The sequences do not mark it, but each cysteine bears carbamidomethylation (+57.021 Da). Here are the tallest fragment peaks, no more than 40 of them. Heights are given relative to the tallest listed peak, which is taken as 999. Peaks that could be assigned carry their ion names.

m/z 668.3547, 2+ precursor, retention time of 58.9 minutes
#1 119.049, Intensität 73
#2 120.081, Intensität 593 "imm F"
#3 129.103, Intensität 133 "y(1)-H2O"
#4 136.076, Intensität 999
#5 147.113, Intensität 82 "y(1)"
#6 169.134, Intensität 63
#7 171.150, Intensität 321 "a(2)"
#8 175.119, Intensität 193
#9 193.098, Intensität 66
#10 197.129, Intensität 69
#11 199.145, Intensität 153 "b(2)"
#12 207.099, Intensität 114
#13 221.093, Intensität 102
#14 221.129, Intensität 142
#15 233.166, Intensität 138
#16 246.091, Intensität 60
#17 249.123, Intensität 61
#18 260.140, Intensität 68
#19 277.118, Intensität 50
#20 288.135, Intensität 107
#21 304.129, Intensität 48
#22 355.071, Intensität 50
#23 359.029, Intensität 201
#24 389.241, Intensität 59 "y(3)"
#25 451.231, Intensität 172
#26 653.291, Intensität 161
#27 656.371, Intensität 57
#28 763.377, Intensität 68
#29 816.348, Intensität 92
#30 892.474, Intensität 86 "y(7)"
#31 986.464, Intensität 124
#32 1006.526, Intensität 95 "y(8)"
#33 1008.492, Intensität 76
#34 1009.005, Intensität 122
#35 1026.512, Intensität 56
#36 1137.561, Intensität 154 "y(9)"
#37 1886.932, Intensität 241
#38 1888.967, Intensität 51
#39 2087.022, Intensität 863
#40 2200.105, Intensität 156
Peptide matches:
1. VVMNFENIIEK 0.99
Precursor mass error: +3.3 ppm | Matched intensity: 26% | Cleavages seen: 5 of 10 | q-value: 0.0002 | Precursor neutral mass: 1334.695 Da | Residues the ladder does not order: F5-I8, I9-E10
Probable co-eluting peptide: YGTFIAEYNRPLKEGLYSDFER [z=4] - y(1) 175.119, b(2) 221.093, y(3) 451.231, y(5) 653.291, y(8) 986.464, y(17) 2087.022, y(18) 2200.105

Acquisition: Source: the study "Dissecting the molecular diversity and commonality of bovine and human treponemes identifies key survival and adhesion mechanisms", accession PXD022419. Recorded for this sample: material: cell pellet. The peptides come from proteins digested with trypsin. Which instrument? Q Exactive.